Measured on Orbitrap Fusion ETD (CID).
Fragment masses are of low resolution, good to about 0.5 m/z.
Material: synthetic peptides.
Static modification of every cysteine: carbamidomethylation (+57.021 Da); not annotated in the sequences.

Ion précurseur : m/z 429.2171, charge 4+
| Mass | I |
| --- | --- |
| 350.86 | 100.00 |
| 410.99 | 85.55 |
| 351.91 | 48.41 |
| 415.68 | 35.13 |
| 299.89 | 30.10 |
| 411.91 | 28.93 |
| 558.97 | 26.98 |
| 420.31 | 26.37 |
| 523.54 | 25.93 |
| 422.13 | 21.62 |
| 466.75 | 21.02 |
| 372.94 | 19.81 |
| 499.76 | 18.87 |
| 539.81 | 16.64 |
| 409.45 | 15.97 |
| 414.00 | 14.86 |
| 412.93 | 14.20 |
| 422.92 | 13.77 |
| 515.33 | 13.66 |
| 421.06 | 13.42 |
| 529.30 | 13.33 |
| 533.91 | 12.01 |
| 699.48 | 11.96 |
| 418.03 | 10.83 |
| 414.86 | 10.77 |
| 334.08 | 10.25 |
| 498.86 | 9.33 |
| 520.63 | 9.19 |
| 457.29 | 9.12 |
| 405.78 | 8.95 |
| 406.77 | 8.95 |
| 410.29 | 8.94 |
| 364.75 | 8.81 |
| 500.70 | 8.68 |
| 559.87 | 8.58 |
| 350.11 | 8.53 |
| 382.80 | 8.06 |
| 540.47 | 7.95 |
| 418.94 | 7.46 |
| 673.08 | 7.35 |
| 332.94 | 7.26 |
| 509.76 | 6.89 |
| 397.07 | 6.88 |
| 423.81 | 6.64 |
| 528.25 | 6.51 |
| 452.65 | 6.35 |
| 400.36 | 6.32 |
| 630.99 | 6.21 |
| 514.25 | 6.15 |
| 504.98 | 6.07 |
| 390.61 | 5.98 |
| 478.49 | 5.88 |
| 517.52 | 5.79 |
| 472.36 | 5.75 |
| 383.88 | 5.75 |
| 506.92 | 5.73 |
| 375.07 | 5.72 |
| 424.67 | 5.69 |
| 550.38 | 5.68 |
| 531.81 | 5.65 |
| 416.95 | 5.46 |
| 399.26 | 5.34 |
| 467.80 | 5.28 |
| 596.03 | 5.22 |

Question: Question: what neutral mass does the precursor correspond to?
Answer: That works out to 1712.839 Da: (m/z − 1.00728) × 4.

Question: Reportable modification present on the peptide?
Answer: Negative.

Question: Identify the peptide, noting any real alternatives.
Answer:
#1 QSPGPGHRSPDSGHVAK | fairly high, 95%

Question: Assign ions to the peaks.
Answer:
405.78,y8++
409.45,b8++
558.97,b11++
699.48,b14++
299.89,y6++ or y9+++

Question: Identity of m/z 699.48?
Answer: m/z 699.48 represents b14++, namely the first 14 residues (QSPGPGHRSPDSGH), charge 2+.

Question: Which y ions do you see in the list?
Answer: y8.